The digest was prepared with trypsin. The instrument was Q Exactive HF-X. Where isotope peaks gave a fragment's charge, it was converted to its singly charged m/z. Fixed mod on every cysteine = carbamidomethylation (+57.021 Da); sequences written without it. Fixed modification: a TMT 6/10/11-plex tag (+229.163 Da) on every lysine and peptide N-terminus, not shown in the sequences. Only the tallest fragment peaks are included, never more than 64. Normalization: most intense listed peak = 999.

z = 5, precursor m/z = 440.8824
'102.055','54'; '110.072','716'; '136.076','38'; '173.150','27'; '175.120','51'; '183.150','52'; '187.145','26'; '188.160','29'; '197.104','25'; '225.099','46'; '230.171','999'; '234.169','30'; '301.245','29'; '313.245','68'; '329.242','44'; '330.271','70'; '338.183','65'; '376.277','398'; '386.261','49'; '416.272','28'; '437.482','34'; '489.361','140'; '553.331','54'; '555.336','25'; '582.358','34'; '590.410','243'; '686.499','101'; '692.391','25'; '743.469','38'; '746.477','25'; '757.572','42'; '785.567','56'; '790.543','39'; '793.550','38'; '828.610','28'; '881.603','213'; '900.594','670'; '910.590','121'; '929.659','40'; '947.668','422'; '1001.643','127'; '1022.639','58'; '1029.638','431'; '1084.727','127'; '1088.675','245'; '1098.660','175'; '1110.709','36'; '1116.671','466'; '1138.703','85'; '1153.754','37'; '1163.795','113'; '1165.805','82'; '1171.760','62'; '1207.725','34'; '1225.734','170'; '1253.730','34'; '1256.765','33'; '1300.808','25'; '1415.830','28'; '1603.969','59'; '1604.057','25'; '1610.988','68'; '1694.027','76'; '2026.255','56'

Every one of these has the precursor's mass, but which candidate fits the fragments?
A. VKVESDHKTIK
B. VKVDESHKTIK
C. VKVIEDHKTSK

B, namely VKVDESHKTIK. Matched b and y ions per candidate: 13 for A, 16 for B and 5 for C.

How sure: 99%
Matched peaks: E immonium = 102.06, H immonium = 110.07, SH-CO internal = 197.10, SH internal = 225.10, tag ion = 230.17, a(1) = 301.25, b(1) = 329.24, y(1) = 376.28, precursor-NH3^5 = 437.48, y(2) = 489.36, SHK internal = 582.36, y(3) = 590.41, b(2) = 686.50, a(3) = 757.57, b(3) = 785.57, b(4) = 900.59, y(4)-H2O = 929.66, y(4) = 947.67, a(5) = 1001.64, b(5) = 1029.64, y(5) = 1084.73, a(6) = 1088.68, b(6)-H2O = 1098.66, b(6) = 1116.67, y(6)-H2O = 1153.75, y(6) = 1171.76, a(7) = 1225.73, b(7) = 1253.73, y(7) = 1300.81, y(8) = 1415.83, b(8) = 1610.99, b(9)-H2O = 1694.03